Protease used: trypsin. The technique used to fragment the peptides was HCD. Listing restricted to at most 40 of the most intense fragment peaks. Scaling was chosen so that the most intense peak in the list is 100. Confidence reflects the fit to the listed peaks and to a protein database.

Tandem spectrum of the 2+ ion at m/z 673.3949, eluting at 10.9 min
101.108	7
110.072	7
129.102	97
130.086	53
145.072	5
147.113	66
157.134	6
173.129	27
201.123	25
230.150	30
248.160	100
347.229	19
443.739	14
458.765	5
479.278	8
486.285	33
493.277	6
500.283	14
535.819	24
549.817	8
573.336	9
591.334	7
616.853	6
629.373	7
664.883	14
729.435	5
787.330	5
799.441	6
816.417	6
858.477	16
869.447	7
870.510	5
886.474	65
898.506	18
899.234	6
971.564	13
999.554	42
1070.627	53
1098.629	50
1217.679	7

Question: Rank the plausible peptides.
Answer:
#1 LSSGKRQELVTK: 0.99

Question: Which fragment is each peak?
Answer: 147.113 (y1), 248.160 (y2), 347.229 (y3), 573.336 (y10^2), 616.853 (y11^2), 201.123 (b2), 629.373 (b6), 886.474 (b8), 443.739 (b8^2), 999.554 (b9), 500.283 (b9^2), 1098.629 (b10), 549.817 (b10^2), 129.102 (y1-H2O), 130.086 (y1-NH3), 230.150 (y2-H2O), 869.447 (b8-NH3), 591.334 (b11-H2O^2), 173.129 (a2), 858.477 (a8), 971.564 (a9), 1070.627 (a10), 664.883 (prec-NH3^2), 101.108 (imm K)